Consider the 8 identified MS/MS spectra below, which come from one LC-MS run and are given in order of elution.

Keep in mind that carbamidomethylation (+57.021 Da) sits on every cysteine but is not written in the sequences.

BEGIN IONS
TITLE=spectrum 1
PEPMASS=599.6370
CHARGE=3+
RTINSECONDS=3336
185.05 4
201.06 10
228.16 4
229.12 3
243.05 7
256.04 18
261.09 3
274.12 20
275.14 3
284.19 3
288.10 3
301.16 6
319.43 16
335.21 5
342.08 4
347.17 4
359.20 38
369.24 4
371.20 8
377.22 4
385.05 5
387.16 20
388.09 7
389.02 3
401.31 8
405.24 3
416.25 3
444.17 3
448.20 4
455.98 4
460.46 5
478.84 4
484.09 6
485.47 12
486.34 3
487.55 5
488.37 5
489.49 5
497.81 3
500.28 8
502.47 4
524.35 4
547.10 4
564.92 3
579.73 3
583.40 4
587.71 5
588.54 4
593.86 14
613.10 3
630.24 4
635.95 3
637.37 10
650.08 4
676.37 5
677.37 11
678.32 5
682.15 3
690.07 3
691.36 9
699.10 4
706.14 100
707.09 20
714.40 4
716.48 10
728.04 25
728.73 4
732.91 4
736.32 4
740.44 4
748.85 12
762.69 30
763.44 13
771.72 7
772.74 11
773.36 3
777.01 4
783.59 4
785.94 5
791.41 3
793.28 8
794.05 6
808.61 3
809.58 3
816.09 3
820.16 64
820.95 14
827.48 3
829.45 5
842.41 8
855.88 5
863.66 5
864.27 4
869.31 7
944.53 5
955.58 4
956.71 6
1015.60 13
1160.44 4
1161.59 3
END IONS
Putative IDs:
1. ASDIGEEVTLAGWVGHR: 99%
PTMs: none
Taxon: Cutibacterium granulosum
Order not fixed by the main ion series: A1-S2, E6-V8, T9-L10, A11-R17
Peak labels: y13^2 at 706.14, y15^2 at 820.16, a4 at 359.20, y14^2 at 762.69, b4 at 387.16, b3 at 274.12, b3-H2O at 256.04, p-H2O^3 at 593.86, b10 at 1015.60, y12^2 at 677.37, y5-NH3 at 637.37, b8^2 at 401.31, b4 M+1 at 388.09, b5 at 444.17

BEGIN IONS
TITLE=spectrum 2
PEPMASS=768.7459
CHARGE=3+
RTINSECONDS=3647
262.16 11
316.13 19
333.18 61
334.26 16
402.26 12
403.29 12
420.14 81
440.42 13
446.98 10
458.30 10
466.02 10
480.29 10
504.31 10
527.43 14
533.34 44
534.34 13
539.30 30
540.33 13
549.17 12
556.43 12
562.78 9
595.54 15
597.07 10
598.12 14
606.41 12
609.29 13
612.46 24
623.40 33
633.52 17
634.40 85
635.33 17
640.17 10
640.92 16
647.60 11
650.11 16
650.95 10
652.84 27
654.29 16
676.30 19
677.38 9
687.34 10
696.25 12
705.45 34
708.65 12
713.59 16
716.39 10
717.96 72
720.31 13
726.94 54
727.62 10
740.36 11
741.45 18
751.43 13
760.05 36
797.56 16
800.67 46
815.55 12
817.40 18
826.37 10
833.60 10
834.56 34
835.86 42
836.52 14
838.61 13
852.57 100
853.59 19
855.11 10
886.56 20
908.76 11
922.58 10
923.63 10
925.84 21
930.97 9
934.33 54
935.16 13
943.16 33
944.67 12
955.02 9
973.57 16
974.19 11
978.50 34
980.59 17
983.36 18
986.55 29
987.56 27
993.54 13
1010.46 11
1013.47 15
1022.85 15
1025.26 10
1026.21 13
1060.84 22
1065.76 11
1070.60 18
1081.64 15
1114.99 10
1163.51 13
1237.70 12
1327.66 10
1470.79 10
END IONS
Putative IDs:
1. GGIIDAGELKAPTASAFATISASR: 99%
PTMs: none
Order not fixed by the main ion series: G1-L9, K10-T13
Peak labels: y8 at 852.57, y6 at 634.40, y4 at 420.14, b16-H2O^2 at 717.96, y3 at 333.18, b16^2 at 726.94, b17^2 at 800.67, y5 at 533.34, b18^2 at 835.86, y7 at 705.45, b20^2 at 943.16, b21^2 at 986.55, b13^2 at 612.46, b19^2 at 886.56, y8 M+1 at 853.59, y6 M+1 at 635.33, y11 at 1081.64, y5 M+1 at 534.34, y10-NH3 at 993.54, y4-H2O at 402.26, b23^2 at 1065.76, y2 at 262.16, y10 at 1010.46, b9 at 826.37, y9 at 923.63

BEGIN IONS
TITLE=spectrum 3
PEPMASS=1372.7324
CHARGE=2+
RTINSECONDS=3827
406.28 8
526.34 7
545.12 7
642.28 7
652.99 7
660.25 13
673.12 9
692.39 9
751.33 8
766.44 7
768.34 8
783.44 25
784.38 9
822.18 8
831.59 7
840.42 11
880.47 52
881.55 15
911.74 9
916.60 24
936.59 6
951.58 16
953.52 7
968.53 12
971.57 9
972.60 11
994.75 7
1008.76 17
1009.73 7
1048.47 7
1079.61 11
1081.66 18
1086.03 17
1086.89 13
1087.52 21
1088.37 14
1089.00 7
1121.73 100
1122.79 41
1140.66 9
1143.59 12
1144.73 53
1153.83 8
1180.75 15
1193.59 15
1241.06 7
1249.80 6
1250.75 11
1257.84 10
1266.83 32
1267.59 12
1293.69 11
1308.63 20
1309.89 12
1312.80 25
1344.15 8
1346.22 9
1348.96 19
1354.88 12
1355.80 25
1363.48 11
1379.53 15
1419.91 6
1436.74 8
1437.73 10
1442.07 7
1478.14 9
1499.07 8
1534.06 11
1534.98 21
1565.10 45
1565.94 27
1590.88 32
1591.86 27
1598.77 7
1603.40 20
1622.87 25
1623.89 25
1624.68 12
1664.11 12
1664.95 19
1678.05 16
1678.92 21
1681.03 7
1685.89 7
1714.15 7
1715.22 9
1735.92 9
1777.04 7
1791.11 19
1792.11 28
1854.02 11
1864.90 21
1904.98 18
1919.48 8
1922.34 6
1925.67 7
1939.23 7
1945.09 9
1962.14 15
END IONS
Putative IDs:
1. AIIFNHSGQIVSVGQKEFEQIFPR: 90%
PTMs: none
Order not fixed by the main ion series: A1-S7, S12-Q15, K16-E17, F18-E19, Q20-R24
Peak labels: y13 at 1565.10, y13 M+1 at 1565.94, b7 at 783.44, b10 at 1081.66, y16 at 1904.98, b9-NH3 at 951.58, y17 at 1962.14, y9 at 1193.59, b11 at 1180.75, y5 at 660.25, b9 at 968.53, y14 at 1664.11, b8 at 840.42, b12-NH3 at 1250.75, y17-NH3 at 1945.09, b7 M+1 at 784.38, y15 at 1777.04, y5-H2O at 642.28, y8-NH3 at 1048.47, b7-NH3 at 766.44, y7 at 936.59, b12-H2O at 1249.80

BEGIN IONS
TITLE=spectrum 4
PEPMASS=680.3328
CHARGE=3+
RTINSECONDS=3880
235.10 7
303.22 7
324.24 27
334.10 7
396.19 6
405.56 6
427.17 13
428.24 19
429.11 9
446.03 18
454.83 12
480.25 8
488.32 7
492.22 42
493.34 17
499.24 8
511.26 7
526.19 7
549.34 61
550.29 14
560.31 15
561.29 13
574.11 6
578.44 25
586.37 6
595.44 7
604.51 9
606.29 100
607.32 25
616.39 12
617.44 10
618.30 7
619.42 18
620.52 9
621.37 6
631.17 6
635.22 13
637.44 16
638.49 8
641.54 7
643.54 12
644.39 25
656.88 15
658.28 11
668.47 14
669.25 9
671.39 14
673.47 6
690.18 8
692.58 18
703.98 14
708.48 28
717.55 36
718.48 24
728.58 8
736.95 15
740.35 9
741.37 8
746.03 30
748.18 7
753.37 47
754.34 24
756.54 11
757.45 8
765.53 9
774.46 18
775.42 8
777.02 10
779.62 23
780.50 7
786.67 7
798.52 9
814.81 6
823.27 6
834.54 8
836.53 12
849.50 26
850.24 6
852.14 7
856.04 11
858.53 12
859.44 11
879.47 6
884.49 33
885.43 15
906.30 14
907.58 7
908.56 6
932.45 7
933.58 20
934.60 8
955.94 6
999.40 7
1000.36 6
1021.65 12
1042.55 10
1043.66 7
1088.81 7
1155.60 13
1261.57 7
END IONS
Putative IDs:
1. RASIPSWDEIMFGGPAPHA: 99%
PTMs: none
Order not fixed by the main ion series: R1-I4, P5-W7, D8-E9, P15-A16, P17-A19
Peak labels: y7 at 606.29, y6 at 549.34, y8 at 753.37, y5 at 492.22, b12^2 at 717.55, y9 at 884.49, b13^2 at 746.03, b12-H2O^2 at 708.48, y3 at 324.24, b16-H2O^2 at 849.50, b10^2 at 578.44, y7 M+1 at 607.32, y8 M+1 at 754.34, b4 at 428.24, b14^2 at 774.46, y5 M+1 at 493.34, b13-H2O^2 at 736.95, y9 M+1 at 885.43, y6 M+1 at 550.29, b10 at 1155.60, b16^2 at 858.53, b9 at 1042.55, b14-H2O^2 at 765.53, b7 at 798.52, y10^2 at 499.24, b9 M+1 at 1043.66

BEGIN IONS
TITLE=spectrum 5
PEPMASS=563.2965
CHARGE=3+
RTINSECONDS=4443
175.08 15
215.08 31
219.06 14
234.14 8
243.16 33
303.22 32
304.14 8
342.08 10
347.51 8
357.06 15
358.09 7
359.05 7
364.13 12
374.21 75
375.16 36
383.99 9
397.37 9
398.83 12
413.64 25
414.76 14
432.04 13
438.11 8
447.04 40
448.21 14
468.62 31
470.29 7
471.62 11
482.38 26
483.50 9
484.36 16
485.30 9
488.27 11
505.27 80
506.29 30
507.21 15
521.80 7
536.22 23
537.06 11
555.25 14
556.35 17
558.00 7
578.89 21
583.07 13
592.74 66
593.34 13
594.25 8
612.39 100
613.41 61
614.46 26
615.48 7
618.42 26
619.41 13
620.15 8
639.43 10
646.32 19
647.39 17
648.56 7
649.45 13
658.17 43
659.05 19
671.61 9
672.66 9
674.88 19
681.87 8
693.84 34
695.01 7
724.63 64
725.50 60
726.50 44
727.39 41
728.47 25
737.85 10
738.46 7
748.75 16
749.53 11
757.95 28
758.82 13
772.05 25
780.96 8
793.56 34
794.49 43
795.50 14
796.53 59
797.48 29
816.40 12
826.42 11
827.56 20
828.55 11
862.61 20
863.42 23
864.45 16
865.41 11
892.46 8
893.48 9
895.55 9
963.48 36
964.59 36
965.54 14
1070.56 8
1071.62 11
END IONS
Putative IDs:
1. RSALADLVDELMAQR: 99%
PTMs: none
Taxon: Cutibacterium granulosum
Order not fixed by the main ion series: R1-L7, D9-E10
Peak labels: y4 at 505.27, y3 at 374.21, b11^2 at 592.74, b12^2 at 658.17, b13^2 at 693.84, y2 at 303.22, y4 M+1 at 506.29, y5 at 618.42, y7 at 862.61, y1 at 175.08, y5 M+1 at 619.41, y7^2 at 432.04, b7^2 at 364.13, b8 at 826.42, y4-NH3 at 488.27, b10 at 1070.56

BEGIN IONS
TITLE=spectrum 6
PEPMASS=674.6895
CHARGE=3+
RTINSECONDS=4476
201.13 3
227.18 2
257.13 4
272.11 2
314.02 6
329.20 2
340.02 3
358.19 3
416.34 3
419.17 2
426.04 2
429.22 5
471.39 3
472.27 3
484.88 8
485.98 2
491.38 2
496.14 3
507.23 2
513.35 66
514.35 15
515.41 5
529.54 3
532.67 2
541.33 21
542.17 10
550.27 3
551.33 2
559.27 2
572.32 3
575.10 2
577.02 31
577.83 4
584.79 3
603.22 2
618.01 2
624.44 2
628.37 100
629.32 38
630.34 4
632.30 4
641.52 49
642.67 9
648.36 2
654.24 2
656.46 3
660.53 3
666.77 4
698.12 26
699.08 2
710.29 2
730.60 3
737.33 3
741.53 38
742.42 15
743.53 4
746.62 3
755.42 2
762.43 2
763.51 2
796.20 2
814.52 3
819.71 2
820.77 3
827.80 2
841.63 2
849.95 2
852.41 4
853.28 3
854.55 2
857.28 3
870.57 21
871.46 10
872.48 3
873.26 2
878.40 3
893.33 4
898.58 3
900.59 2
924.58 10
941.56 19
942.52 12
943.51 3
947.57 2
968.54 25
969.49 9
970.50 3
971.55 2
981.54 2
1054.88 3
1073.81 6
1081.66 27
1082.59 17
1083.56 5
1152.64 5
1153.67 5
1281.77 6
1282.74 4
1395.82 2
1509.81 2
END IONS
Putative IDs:
1. VPTDQLDQALAELDPQLR: 99%
PTMs: none
Taxon: Cutibacterium granulosum
Order not fixed by the main ion series: V1-Q5, L6-A9, Q16-R18
Peak labels: y5 at 628.37, y4 at 513.35, b12^2 at 641.52, y6 at 741.53, y5 M+1 at 629.32, b11^2 at 577.02, b10 at 1081.66, b13^2 at 698.12, b9 at 968.54, b5 at 541.33, y7 at 870.57, y8 at 941.56, b10 M+1 at 1082.59, y6 M+1 at 742.42, y4 M+1 at 514.35, y8 M+1 at 942.52, y7 M+1 at 871.46, b17^2 or y8-NH3 at 924.58, b5 M+1 at 542.17, b9 M+1 at 969.49, b9^2 at 484.88, b12 at 1281.77, b11 at 1152.64, b12 M+1 at 1282.74, y3 at 416.34, y8^2 at 471.39, b14^2 at 755.42, b14 at 1509.81

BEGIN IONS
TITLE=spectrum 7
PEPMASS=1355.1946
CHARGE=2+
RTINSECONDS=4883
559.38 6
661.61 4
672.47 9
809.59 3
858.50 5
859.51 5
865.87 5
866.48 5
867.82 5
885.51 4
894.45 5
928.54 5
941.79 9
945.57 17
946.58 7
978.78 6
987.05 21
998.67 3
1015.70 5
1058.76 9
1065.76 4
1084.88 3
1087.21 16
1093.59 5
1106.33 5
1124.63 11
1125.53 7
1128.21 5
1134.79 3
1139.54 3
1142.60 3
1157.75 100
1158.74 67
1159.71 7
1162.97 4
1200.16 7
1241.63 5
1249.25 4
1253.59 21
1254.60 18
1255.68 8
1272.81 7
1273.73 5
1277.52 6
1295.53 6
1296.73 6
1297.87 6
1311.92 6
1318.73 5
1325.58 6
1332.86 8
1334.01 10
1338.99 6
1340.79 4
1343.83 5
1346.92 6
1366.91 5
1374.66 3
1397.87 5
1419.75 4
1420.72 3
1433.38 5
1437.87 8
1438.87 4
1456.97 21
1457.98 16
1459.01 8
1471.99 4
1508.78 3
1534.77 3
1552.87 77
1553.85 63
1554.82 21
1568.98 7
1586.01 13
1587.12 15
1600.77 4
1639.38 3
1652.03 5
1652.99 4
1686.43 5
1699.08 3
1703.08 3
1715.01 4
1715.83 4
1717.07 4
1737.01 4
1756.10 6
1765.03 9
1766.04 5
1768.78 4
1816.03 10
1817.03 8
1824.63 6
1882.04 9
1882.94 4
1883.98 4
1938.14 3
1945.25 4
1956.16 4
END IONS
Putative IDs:
1. (-17.03)-QTVPEAERTEELADVISWLGEVVR: 99%
PTMs: cyclisation to pyroglutamate on the N-terminus
Order not fixed by the main ion series: Q1-T2, V3-R8, G20-R24
Peak labels: y10 at 1157.75, b14 at 1552.87, y10 M+1 at 1158.74, b14 M+1 at 1553.85, b11 at 1253.59, y13 at 1456.97, b11 M+1 at 1254.60, y8 at 945.57, y13 M+1 at 1457.98, y14 M+1 at 1587.12, y14 at 1586.01, b10 at 1124.63, y16 at 1816.03, y9 at 1058.76, y6 at 672.47, b16 at 1765.03, y16 M+1 at 1817.03, b13 at 1437.87, y8 M+1 at 946.58, y14-NH3 at 1568.98, y11 at 1272.81, b10 M+1 at 1125.53, y5 at 559.38, y11 M+1 at 1273.73, y7 at 858.50, b16 M+1 at 1766.04, b8 at 894.45, y8-NH3 at 928.54, y12 at 1343.83, b15 at 1652.03, a8 at 866.48, y22^2 at 1249.25, y15 at 1715.01, b15 M+1 at 1652.99, y15 M+1 at 1715.83, b13-H2O at 1419.75, a16 at 1737.01, b14-H2O at 1534.77

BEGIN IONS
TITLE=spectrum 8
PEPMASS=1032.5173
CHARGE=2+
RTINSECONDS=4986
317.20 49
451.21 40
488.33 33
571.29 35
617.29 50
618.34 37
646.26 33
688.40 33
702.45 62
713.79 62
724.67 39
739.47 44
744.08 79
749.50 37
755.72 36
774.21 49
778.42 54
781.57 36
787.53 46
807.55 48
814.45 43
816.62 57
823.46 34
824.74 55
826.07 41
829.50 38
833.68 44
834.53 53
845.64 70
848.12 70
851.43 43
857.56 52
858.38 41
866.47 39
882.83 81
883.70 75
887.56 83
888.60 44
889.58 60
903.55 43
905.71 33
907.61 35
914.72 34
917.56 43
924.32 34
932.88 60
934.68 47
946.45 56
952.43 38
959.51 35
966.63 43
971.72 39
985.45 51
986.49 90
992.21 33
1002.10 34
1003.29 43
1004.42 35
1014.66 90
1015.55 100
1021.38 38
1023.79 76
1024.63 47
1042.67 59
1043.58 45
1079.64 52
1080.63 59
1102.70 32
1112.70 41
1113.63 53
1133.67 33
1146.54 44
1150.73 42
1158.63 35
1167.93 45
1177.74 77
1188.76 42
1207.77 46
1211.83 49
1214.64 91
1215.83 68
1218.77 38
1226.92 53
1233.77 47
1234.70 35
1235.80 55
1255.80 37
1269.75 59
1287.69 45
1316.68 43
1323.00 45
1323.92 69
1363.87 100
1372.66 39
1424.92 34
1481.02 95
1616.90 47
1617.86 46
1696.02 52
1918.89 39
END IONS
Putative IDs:
1. REEISEIGAGMICAVMGLK: 99%
PTMs: only the fixed ones
Taxon: Cutibacterium granulosum
Order not fixed by the main ion series: R1-I7, M11-I12, C13-V15, G17-K19
Peak labels: p-H2O^2 at 1023.79, b10 at 1042.67, y7 at 778.42, b7 at 857.56, y10 at 1079.64, b9 at 985.45, y3 at 317.20, b15 at 1616.90, b15 M+1 at 1617.86, y12 at 1207.77, b10 M+1 at 1043.58, y11 at 1150.73

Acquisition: The sample originates from Cutibacterium granulosum DSM 20700. enzyme=trypsin. Mass spectrometer: Orbitrap Fusion Lumos. Fragmentation method: CID. The fragment scans are low resolution (about ±0.5 m/z).